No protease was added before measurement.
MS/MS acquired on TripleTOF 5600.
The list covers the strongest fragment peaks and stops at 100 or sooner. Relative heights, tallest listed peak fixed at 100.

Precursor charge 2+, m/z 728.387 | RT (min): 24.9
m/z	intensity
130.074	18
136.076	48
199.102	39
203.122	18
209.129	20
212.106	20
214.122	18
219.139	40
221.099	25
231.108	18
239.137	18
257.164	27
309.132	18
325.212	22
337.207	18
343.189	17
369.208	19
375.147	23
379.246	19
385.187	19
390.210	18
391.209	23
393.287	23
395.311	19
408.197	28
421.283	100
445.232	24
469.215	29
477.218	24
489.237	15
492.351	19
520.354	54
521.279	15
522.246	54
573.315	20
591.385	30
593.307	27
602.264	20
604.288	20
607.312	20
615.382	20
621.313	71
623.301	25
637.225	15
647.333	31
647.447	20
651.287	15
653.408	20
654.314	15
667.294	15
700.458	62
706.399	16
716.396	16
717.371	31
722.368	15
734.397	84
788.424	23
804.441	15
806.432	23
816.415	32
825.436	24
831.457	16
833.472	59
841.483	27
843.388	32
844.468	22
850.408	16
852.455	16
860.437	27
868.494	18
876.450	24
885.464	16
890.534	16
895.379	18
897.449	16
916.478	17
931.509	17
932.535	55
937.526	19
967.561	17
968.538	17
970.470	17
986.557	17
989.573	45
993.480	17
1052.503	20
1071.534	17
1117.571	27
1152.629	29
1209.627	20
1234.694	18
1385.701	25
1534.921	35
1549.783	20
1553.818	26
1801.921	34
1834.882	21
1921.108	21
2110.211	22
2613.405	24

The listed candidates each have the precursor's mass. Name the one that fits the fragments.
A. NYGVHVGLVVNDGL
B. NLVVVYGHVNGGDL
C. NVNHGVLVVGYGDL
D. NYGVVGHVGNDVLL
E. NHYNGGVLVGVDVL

C
Series b and y, matched ions: 1 for A, 2 for B, 10 for C, 1 for D and 0 for E.

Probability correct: 0.99
Peak assignments: y_6 = 623.301; y_7 = 722.368; b_2 = 214.122; b_5 = 522.246; b_6 = 621.313; b_7 = 734.397; b_8 = 833.472; b_9 = 932.535; b_11 = 1152.629; b_12 = 1209.627; b_6-NH3 = 604.288; b_7-H2O = 716.396; b_7-NH3 = 717.371; b_13-NH3 2+ = 654.314; a_7 = 706.399; int NHG = 309.132; Y immonium = 136.076